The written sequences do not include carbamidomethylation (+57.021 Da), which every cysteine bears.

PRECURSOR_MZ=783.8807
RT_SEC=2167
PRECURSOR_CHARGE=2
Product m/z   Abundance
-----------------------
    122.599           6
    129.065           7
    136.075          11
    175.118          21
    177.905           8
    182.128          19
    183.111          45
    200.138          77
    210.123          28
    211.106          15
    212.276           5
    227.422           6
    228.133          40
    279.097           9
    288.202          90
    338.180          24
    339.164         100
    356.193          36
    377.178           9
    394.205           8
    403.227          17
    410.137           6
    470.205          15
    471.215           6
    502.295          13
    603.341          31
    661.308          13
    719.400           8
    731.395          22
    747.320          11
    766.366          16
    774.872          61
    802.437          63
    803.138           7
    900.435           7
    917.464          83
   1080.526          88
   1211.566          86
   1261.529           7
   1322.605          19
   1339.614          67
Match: QVQMYDAQTVDLR
How sure: 99%
Mass error: -2.5 ppm; Explained intensity: 86%; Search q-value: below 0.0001; Protein: Coronin-7 (pod-1, K8ESK9); Residues: 837-849; Precursor neutral mass: 1565.747 Da; Order not fixed by the main ion series: Q1-V2
Fragment ions:
mz,ion
175.118,y1 +R
288.202,y2 +L
403.227,y3 +D
502.295,y4 +V
603.341,y5 +T
731.395,y6 +Q
802.437,y7 +A
917.464,y8 +D
1080.526,y9 +Y
1211.566,y10 +M
1339.614,y11 +Q
228.133,b2 +QV
356.193,b3 +Q
900.435,y8-NH3
1322.605,y11-NH3
661.308,y11-H2O 2+
210.123,b2-H2O
211.106,b2-NH3
338.180,b3-H2O
339.164,b3-NH3
470.205,b4-NH3
200.138,a2
774.872,prec-H2O 2+
279.097,internal YD
410.137,internal MYD
136.075,imm Y

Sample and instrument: The biological source of the sample is Caenorhabditis elegans. Sample details: material: embryos; treatment: heat stress (26 °C); extract: GFP-Trap immunoprecipitation. Peptides were generated by digestion with trypsin. The measurements used Orbitrap Exploris 480 as the mass spectrometer and HCD for fragmentation.